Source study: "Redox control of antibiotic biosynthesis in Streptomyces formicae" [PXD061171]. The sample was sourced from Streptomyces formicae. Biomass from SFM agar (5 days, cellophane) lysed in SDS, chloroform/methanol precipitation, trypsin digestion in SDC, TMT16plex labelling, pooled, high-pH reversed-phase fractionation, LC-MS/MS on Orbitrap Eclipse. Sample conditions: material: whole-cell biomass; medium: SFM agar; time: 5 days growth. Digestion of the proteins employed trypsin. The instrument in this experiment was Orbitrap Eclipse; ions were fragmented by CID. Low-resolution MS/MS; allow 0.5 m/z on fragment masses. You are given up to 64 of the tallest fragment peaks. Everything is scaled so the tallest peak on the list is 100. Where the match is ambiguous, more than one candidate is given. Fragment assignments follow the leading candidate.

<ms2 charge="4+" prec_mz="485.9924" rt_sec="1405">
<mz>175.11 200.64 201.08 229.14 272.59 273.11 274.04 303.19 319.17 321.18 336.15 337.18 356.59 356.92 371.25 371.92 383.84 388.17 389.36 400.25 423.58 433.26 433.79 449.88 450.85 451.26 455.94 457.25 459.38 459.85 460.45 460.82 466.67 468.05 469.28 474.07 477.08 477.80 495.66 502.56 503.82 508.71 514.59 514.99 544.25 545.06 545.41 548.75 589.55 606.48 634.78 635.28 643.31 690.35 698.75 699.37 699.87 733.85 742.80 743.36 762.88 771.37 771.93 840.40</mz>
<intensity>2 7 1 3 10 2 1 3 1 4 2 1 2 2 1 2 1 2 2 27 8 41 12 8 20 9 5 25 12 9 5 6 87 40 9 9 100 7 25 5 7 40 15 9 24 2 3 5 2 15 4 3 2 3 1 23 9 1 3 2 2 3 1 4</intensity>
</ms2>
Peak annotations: [(303.19, "y3"), (400.25, "y4"), (200.64, "y4++"), (457.25, "y5"), (544.25, "y6"), (272.59, "y6++"), (548.75, "b8++"), (606.48, "b9++"), (634.78, "b10++"), (699.37, "b11++"), (466.67, "b11+++"), (742.80, "b12++"), (495.66, "b12+++"), (771.37, "b13++"), (514.59, "b13+++"), (433.26, "a1"), (545.06, "y6 isotope")]
Shortlist:
- [TMTpro]-RPAHGTGDDGESGPGAR: 0.99
Mods: a TMTpro tag on the N-terminus
Monoisotopic mass: 1939.9421 Da
Mass error: -0.8 ppm
Explained intensity: 46%
Bonds covered: 7 of 16
Protein's organism: Streptomyces formicae
Order taken from the database: R1-D8, G15-R17